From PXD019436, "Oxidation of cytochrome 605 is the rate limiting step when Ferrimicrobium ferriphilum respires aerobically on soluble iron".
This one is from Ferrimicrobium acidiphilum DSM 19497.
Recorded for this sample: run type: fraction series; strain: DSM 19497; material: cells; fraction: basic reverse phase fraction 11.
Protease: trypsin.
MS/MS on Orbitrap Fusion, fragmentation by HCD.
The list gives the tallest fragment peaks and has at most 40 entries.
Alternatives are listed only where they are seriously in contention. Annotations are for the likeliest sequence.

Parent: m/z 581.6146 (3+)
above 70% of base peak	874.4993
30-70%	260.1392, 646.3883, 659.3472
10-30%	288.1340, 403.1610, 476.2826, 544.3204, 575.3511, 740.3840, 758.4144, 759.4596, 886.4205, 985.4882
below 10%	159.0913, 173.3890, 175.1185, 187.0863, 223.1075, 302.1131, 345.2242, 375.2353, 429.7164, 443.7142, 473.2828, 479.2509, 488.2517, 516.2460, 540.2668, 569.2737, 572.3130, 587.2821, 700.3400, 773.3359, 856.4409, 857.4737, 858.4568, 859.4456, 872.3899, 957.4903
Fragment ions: 540.27 is y4 | 740.38 is y6 | 223.11 is a2
First choice: SYYQFNSLSIETYK
Probability: 0.60
Precursor neutral mass: 1741.822 Da
Apparently also in the isolation window: TWDLAVTSLR, charge 2, m/z 581.32; its peaks: 175.12 is y1 | 288.13 is b2 | 375.24 is y3 | 403.16 is b3 | 476.28 is y4 | 516.25 is b4 | 575.35 is y5 | 587.28 is b5 | 646.39 is y6 | 874.50 is y8